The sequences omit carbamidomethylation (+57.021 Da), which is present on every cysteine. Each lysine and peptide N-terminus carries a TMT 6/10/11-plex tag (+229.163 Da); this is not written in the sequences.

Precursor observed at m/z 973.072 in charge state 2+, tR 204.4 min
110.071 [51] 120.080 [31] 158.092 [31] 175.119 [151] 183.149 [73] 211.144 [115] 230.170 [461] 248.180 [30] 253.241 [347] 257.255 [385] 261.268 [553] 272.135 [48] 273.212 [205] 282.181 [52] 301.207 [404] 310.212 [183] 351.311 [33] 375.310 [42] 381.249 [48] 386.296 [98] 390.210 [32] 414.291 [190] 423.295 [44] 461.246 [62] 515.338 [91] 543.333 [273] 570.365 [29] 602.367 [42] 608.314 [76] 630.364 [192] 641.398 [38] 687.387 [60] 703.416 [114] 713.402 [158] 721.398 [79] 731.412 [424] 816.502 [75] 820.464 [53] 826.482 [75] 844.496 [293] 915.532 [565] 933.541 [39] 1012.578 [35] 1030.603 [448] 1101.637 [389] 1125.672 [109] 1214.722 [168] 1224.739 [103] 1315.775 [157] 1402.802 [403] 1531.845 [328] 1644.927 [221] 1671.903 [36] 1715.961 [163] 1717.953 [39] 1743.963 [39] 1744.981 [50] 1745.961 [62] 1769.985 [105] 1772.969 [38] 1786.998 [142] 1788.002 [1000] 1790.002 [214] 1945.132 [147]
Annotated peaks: 175.119 -> y1, 390.210 -> y3, 461.246 -> y4, 608.314 -> y5, 721.398 -> y6, 820.464 -> y7, 933.541 -> y8, 1030.603 -> y9, 1101.637 -> y10, 1214.722 -> y11, 1315.775 -> y12, 1402.802 -> y13, 1531.845 -> y14, 1644.927 -> y15, 301.207 -> b1, 414.291 -> b2, 543.333 -> b3, 630.364 -> b4, 731.412 -> b5, 844.496 -> b6, 915.532 -> b7, 1012.578 -> b8, 1125.672 -> b9, 1224.739 -> b10, 158.092 -> y1-17, 272.135 -> y2-17, 713.402 -> b5-18, 826.482 -> b6-18, 273.212 -> a1, 386.296 -> a2, 515.338 -> a3, 602.367 -> a4, 703.416 -> a5, 816.502 -> a6, 1945.132 -> p, 183.149 -> int(PI-28), 211.144 -> int(PI), 282.181 -> int(IAP), 310.212 -> int(PIV), 381.249 -> int(APIV), 423.295 -> int(PIVI), 570.365 -> int(PIVIF), 641.398 -> int(PIVIFA), 120.080 -> immonium F, 230.170 -> cleaved tag
Suggested sequence: ALESTIAPIVIFATNR [99%]
Molecular formula: C86[13C]4H150N21[15N]O25 | Matched intensity: 68% | Bonds covered: 14 of 15 | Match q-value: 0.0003 | From protein: RuvB-like helicase (MGAL_10B093938, A0A8B6CPS6) | Location: 318-333 | Species: Mytilus galloprovincialis | Precursor neutral mass: 1944.129 Da | Residues whose order the peaks leave open: T14-N15

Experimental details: Origin (species): Mytilus galloprovincialis. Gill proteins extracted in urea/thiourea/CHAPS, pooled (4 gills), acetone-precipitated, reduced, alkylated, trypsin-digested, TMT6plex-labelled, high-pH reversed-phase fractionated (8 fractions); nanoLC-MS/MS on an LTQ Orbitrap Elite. Conditions of this sample: run type: fraction series; material: gills; mixed conditions: control, solvent control (acetone) and TDCPP 10 µg/L at 7 and 28 days; extract: high pH reversed-phase peptide fraction; fraction: fraction 8. Digestion enzyme: trypsin. Recorded on LTQ Orbitrap Elite.